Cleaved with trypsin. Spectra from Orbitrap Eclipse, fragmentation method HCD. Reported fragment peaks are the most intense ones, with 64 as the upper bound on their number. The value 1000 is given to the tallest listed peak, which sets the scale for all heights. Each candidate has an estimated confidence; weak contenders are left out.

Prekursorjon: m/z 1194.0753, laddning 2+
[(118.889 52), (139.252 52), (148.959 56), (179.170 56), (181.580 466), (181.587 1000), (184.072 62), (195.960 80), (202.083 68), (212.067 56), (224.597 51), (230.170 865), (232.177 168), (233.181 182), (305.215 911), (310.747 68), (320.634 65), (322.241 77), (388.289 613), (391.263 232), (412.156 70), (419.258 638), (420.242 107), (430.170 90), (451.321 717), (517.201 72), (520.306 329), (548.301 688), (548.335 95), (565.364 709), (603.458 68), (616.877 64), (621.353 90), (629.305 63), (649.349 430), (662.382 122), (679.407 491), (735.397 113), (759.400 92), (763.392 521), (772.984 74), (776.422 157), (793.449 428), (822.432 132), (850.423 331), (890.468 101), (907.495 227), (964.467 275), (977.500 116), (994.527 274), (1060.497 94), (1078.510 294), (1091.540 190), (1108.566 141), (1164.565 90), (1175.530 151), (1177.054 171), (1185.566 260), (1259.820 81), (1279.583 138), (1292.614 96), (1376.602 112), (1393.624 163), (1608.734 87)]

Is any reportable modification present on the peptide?
Yes; a TMTpro tag on the N-terminus and a TMTpro tag on K16.

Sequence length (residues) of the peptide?
Its length is 16 residues.

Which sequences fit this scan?
[+304.2071]-NETNSNNNSNSNNNNK[+304.2071]
Confidence: near certain

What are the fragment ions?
{"internal-NS-H2O": 184.072, "internal-NS": 202.083, "intact tag": 305.215, "a1": 391.263, "b1": 419.258, "internal-NSNN": 430.170, "y1": 451.321, "a2": 520.306, "b2": 548.301, "y2-NH3": 548.335, "y2": 565.364, "a3": 621.353, "b3": 649.349, "y3-NH3": 662.382, "y3": 679.407, "a4": 735.397, "b4": 763.392, "y4-NH3": 776.422, "y4": 793.449, "a5": 822.432, "b5": 850.423, "y5-NH3": 890.468, "y5": 907.495, "b6": 964.467, "y6-NH3": 977.500, "y6": 994.527, "b7-H2O": 1060.497, "b7": 1078.510, "y7-NH3": 1091.540, "y7": 1108.566, "b8-NH3": 1175.530, "p-NH3++": 1185.566, "b9": 1279.583, "y9-NH3": 1292.614, "b10-NH3": 1376.602, "b10": 1393.624}

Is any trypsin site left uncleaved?
Missed cleavages: none.

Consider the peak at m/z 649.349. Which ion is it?
m/z 649.349 is due to b3, that is, the first 3 residues (NET), charge 1+.